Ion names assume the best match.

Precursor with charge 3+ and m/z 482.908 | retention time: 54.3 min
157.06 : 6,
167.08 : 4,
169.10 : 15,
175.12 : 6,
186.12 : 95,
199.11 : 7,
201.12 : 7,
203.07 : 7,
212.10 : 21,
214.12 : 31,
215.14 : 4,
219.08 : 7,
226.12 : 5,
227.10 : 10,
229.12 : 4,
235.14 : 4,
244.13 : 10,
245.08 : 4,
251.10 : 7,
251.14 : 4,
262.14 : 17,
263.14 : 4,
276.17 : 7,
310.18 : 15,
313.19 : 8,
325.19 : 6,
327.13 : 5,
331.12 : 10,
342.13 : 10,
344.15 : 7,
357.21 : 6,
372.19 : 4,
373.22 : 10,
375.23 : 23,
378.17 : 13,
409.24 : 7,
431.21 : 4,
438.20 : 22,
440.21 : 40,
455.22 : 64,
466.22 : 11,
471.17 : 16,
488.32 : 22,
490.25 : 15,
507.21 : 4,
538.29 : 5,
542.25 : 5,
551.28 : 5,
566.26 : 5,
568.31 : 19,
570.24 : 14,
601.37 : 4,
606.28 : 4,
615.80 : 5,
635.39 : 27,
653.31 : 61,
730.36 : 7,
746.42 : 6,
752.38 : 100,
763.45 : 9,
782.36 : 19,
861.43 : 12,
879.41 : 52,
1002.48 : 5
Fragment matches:
- b2-H2O, 226.12
- b2-NH3, 227.10
- b2, 244.13
- y2, 310.18
- a3, 313.19
- PNI internal, 325.19
- DPN internal, 327.13
- PED internal, 342.13
- DEV internal, 344.15
- y3, 409.24
- b4-NH3, 438.20
- y7++, 440.21
- b4, 455.22
- PEDE internal, 471.17
- DEVY internal, 507.21
- y4, 538.29
- b5-NH3, 551.28
- b5, 568.31
- PEDEV internal, 570.24
- y5, 653.31
- y6, 782.36
- y7, 879.41
Possible peptides:
- KDPNIPEDEVYK [99%]
Calculated monoisotopic mass: 1445.7038 Da | Explained intensity: 42% | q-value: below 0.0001 | From protein: NADH dehydrogenase I chain L (nuoL2, O67027) | Protein positions: 340-351 | Organism: Aquifex aeolicus

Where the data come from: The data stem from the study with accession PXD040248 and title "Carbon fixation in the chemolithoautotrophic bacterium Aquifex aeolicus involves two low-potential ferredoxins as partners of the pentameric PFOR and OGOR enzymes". The sample originates from Aquifex aeolicus. Recorded for this sample: strain: VF5; material: cells; medium: SME mineral medium with thiosulfate under H2/CO2; time: late exponential phase; extract: total protein extract (5% SDS), S-Trap digestion. Peptides were generated by digestion with trypsin. The spectra come from Q Exactive, and fragmentation was by HCD.